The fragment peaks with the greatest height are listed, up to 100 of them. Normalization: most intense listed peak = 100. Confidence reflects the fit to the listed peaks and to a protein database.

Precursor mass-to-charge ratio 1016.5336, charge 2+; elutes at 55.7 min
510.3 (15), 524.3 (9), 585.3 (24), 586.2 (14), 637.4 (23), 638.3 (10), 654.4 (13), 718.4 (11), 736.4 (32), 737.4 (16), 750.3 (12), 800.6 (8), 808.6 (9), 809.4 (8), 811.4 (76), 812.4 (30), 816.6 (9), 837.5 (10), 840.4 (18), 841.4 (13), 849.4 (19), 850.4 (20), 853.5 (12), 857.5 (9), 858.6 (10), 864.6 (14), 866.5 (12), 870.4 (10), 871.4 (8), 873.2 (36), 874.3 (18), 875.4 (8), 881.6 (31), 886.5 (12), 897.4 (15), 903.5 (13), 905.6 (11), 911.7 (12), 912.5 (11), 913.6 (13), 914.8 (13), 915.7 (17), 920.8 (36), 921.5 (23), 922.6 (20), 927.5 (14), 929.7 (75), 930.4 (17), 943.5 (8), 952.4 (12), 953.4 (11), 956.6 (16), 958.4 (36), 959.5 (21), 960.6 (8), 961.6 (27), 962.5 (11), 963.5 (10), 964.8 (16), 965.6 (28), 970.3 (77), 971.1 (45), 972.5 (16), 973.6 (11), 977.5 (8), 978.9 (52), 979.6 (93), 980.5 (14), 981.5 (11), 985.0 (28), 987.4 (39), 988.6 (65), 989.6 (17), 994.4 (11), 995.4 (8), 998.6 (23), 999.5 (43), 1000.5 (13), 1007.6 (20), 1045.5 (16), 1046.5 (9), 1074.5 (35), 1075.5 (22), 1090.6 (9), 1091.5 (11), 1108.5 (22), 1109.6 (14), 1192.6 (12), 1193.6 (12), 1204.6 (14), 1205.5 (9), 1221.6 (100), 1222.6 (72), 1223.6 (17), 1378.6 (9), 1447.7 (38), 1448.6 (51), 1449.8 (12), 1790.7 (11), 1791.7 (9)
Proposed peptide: IKLGNQWFSFPEPEALVG - 0.99
Chemical formula: C97H142N22O26 | Calculated mass: 2031.0466 Da | Mass error: +3.0 ppm | Explained intensity: 36% | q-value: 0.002 | Observed mass: 2031.053 Da | Stretches of unproven order: I1-K2, L3-Q6, P11-E12, P13-L16
Fragment matches:
- y6, 585.3
- b6-17, 637.4
- b6-17+i, 638.3
- b6, 654.4
- y8, 811.4
- y8+i, 812.4
- b7, 840.4
- b16(2+), 929.7
- y9, 958.4
- b17(2+), 978.9
- b8, 987.4
- p-18(2+), 1007.6
- y10, 1045.5
- y10+i, 1046.5
- b9, 1074.5
- b9+i, 1075.5
- y11, 1192.6
- b10-17, 1204.6
- b10-17+i, 1205.5
- b10, 1221.6
- b10+i, 1222.6
- y12, 1378.6
- b12, 1447.7
- y16, 1790.7
- y16+i, 1791.7

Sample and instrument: The instrument was Orbitrap Fusion ETD, and the fragmentation method was CID. Low-resolution MS/MS; allow 0.5 m/z on fragment masses. Material: synthetic peptides.